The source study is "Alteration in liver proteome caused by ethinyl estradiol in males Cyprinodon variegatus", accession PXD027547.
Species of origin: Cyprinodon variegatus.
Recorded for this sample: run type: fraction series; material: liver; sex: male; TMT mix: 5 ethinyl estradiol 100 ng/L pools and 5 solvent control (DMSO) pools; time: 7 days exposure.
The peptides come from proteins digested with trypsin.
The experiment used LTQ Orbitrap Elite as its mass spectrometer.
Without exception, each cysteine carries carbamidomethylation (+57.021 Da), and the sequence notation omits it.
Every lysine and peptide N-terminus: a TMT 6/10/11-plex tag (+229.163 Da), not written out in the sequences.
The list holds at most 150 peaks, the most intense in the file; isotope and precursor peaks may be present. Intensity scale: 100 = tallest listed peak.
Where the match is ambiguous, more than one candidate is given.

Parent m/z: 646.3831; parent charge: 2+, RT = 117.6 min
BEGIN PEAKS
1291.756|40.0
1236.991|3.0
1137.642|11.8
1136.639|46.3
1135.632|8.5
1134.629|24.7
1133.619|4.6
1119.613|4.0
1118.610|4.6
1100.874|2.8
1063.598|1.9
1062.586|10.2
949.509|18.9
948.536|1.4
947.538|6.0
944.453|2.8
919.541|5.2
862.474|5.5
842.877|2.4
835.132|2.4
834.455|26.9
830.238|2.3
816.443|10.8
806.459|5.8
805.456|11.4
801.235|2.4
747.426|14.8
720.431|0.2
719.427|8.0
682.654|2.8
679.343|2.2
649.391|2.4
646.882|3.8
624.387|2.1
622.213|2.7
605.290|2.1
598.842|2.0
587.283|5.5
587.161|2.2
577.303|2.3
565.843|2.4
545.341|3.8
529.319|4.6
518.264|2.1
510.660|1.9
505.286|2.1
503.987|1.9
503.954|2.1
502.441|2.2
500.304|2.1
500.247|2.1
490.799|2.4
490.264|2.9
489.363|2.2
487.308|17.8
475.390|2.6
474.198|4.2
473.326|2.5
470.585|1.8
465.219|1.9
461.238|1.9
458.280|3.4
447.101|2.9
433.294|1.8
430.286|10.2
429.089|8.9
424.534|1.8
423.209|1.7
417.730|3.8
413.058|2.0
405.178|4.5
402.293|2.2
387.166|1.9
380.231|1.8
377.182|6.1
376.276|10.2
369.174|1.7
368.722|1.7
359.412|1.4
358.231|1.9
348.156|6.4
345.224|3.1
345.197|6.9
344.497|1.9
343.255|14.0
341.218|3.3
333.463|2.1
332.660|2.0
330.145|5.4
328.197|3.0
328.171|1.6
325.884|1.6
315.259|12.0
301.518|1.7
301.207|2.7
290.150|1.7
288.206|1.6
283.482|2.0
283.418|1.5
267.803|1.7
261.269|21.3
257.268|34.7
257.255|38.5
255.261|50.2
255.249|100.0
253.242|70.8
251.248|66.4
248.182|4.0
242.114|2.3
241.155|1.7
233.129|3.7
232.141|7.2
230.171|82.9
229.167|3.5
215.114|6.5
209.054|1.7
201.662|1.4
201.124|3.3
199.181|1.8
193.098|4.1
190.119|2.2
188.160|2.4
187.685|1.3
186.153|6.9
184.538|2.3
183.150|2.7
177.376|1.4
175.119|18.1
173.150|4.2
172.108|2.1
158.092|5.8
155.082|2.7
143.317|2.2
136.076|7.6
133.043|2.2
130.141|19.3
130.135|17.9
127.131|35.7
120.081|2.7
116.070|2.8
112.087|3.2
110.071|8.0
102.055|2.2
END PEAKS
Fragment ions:
  230.171 cleaved tag
  1291.756 precursor
  127.131 tag reporter
  834.455 b6
  130.141 tag reporter
  949.509 y9
  175.119 y1
  130.135 tag reporter
  487.308 b3
  747.426 b5
  343.255 b1
  315.259 a1
  805.456 y7
  816.443 b6-H2O
  430.286 b2
  719.427 a5
  136.076 Imm-Y
  232.141 y2
  215.114 y2-NH3
  947.538 b7
  806.459 a6
  158.092 y1-NH3
  862.474 y8
  919.541 a7
  545.341 y5
  112.087 Imm-R-NH3
  345.224 y3
  328.197 y3-NH3
  402.293 a2
  948.536 b7+i
  720.431 a5+i
Rank 1: LSGPYSIIGR
ID confidence: confident
PTMs: only the fixed ones
Molecular formula: C56[13C]4H99N14[15N]O16
Calculated mass: 1290.7499 Da
Mass error: +1.4 ppm
Protein match: Superoxide dismutase [Cu-Zn] (A0A3Q2EED7)
Position in protein: 107-116
Protein's organism: Cyprinodon variegatus
Order not shown by the fragments: P4-Y5